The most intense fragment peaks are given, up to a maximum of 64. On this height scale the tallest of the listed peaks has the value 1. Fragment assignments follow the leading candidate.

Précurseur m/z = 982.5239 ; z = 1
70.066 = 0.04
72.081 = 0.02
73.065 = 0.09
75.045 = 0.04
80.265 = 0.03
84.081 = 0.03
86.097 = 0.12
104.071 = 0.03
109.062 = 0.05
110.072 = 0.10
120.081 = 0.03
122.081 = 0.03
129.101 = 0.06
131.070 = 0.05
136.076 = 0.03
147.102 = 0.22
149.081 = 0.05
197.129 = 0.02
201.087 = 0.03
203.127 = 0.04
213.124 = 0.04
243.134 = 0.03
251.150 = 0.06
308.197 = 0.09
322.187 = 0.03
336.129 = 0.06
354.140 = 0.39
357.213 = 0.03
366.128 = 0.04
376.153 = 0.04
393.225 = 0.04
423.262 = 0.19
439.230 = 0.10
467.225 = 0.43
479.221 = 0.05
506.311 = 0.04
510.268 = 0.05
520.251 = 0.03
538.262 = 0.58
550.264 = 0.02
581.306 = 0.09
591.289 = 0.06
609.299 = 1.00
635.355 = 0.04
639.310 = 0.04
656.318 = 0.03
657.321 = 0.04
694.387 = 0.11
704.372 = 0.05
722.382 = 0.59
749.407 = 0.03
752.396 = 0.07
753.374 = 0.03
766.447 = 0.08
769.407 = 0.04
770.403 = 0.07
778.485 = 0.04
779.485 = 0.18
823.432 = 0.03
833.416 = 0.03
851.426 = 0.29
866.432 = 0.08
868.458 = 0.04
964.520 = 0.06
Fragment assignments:
* 766.447 = y(7)
* 354.140 = b(3) +SEH
* 467.225 = b(4) +L
* 538.262 = b(5) +A
* 609.299 = b(6) +A
* 722.382 = b(7) +I
* 851.426 = b(8) +E
* 243.134 = y(2)-H2O
* 520.251 = b(5)-H2O
* 591.289 = b(6)-H2O
* 704.372 = b(7)-H2O
* 833.416 = b(8)-H2O
* 439.230 = a(4)
* 510.268 = a(5)
* 581.306 = a(6)
* 694.387 = a(7)
* 823.432 = a(8)
* 251.150 = internal HL
* 322.187 = internal HLA
* 393.225 = internal HLAA
* 86.097 = immonium L/I
* 110.072 = immonium H
ID: SEHLAAIEI 99%
Molecular formula: C43H71N11O15
Calculated monoisotopic mass: 981.5131 Da
Mass error: +3.6 ppm
Intensity explained: 65%
Bonds covered: 7 of 8

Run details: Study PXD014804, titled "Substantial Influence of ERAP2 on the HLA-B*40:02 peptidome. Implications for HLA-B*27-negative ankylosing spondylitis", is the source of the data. The specimen is from Homo sapiens. Conditions of this sample: strain: HMy2.C1R transfected with HLA-B*40:02; material: B lymphoblastoid cells; extract: HLA class I-bound peptides (W6/32 immunoaffinity, acid elution). Protease digestion: not performed. Spectra were recorded on Q Exactive using HCD fragmentation.